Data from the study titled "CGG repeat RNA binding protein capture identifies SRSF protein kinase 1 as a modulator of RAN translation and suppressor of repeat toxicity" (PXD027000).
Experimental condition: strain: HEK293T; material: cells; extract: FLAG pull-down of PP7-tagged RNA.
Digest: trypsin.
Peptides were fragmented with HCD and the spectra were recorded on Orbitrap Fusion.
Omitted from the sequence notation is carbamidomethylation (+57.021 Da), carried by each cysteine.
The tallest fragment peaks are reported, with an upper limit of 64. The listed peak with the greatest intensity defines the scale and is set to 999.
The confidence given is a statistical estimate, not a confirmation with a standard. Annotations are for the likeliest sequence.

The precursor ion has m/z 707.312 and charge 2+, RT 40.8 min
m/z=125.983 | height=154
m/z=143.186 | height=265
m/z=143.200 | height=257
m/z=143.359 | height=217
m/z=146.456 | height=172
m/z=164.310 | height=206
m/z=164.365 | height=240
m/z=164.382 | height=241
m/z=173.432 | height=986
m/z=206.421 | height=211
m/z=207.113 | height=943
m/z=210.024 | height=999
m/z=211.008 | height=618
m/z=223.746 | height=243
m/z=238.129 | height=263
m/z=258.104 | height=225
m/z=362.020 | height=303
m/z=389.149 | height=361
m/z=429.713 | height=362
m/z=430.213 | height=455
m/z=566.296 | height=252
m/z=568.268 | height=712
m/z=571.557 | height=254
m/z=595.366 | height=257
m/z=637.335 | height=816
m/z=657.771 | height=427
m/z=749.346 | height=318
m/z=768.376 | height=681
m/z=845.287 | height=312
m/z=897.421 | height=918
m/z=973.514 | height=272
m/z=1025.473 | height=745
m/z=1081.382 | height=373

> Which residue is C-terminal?
R = arginine.

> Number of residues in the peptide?
11 residues long.

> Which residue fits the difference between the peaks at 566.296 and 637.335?
For a gap of 71.039, the match is alanine (A), with residue mass 71.037.

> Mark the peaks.
* 566.296 = y4
* 637.335 = y5
* 768.376 = y6
* 897.421 = y7
* 1025.473 = y8
* 389.149 = b3
* 568.268 = y9-H2O++

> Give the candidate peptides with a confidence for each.
MEQQEMAQQER(+6) (confidence 99%)

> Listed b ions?
b3.

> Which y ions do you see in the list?
y4, y5, y6, y7 and y8.